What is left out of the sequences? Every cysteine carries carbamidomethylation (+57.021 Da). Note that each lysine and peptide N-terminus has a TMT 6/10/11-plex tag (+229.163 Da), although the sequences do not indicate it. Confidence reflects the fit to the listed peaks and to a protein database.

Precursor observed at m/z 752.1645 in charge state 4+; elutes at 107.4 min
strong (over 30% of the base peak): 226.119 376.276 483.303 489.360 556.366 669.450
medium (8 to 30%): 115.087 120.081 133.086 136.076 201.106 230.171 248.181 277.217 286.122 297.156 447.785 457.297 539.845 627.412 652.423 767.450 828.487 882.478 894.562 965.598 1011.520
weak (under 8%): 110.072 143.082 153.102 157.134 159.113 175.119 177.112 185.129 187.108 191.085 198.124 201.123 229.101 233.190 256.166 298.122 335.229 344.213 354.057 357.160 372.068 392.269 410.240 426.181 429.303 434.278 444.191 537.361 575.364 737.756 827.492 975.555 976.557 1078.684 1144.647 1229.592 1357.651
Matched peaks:
- y1, 376.28
- y2, 489.36
- y3, 652.42
- y4, 767.45
- y5, 882.48
- y6, 1011.52
- y8, 1229.59
- y10, 1357.65
- b1, 344.21
- b2, 457.30
- b3, 556.37
- b4, 669.45
- b6, 894.56
- b7, 965.60
- b8, 1078.68
- a2, 429.30
- int(AA-CO), 115.09
- int(AA), 143.08
- int(AL-CO), 157.13
- int(AL), 185.13
- int(PQ-CO), 198.12
- int(PM-CO), 201.11
- int(LS), 201.12
- int(PQ), 226.12
- int(PM), 229.10
- int(ALA), 256.17
- int(PMG), 286.12
- int(PQA), 297.16
- int(PMGA), 357.16
- int(LPQA), 410.24
- int(PMGAS), 444.19
- imm(Y), 136.08
- tag ion, 230.17
Top hit: NLVLPQALAALSPMGASMEDDYLK
ID confidence: very likely, 90%
Runners-up: none in contention
Mods: only the fixed ones | Molecular formula: C128[13C]8H223N29[15N]2O40S2 | Backbone bonds with an ion: 15 of 23 | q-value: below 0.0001 | Order not shown by the fragments: P5-Q6, A9-M14, G15-A16, S17-M18

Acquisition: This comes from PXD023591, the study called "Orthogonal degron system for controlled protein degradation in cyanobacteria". The specimen is from Synechococcus elongatus PCC 7942 = FACHB-805. Conditions of this sample: strain: PCC 7942; method: TMT labelling, nanoLC-MS/MS Q Exactive HF-X, HCD DDA; mixed conditions: uninduced, 2 h induced, 4 h induced degron system (3 replicates each). Protease used: trypsin.